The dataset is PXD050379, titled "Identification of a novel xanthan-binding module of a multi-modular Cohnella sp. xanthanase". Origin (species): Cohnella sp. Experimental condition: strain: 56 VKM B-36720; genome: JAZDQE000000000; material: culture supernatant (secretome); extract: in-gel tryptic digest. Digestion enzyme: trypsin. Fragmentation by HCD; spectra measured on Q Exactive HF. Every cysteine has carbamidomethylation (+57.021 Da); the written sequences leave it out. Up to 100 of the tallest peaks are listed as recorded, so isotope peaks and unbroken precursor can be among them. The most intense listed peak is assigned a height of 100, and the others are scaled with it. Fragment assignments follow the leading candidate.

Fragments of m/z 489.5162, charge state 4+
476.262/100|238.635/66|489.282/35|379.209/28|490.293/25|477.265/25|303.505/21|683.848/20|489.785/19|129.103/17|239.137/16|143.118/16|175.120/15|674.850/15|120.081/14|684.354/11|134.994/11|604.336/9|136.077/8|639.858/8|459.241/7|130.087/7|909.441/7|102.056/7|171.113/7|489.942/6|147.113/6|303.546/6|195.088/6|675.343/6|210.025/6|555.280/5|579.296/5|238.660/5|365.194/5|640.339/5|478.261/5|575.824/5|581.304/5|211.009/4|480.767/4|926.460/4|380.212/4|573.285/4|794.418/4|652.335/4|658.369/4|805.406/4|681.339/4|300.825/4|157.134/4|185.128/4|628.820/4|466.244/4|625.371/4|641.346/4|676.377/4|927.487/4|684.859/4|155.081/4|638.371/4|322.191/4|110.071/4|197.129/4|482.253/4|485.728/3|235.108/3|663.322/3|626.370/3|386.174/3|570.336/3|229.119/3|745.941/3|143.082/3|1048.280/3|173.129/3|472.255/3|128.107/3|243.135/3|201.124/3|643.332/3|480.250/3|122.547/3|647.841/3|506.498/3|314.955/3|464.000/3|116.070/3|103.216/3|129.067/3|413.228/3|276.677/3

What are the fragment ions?
y1 +R: 175.120
y2 +F: 322.191
y3 +G: 379.209
y4 +P: 476.262
y4++: 238.635
y6 +SI: 676.377
y7 +E: 805.406
y13+++: 478.261
b2 +GL: 171.113
b4 +GH: 365.194
b5 +T: 466.244
b8 +GGT: 681.339
b9 +I: 794.418
b10 +D: 909.441
b12++ +KL: 575.824
b13++ +E: 640.339
b14++ +S: 683.848
y4-NH3: 459.241
y6-H2O: 658.369
b8-H2O: 663.322
b14-H2O++: 674.850
b14-NH3++: 675.343
a2: 143.118
internal PG: 155.081
internal SI-CO: 173.129
internal GH: 195.088
internal SI: 201.124
internal ID: 229.119
internal LE: 243.135
imm. E: 102.056
imm. H: 110.071
imm. F: 120.081
y4++ 13C: 239.137
y3 13C: 380.212
y4 13C: 477.265
b14++ 13C: 684.354
b14++ 13C2: 684.859

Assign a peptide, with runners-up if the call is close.
1. GLGHTGGTIDKLESIPGFR | confident

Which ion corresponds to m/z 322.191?
Peak m/z 322.191 -> y2: the last 2 residues (FR), charge 1+.

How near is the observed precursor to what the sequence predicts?
Since the calculated m/z is 489.5141, the error works out to +4.3 ppm.

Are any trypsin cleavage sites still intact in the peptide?
1 missed: after K11.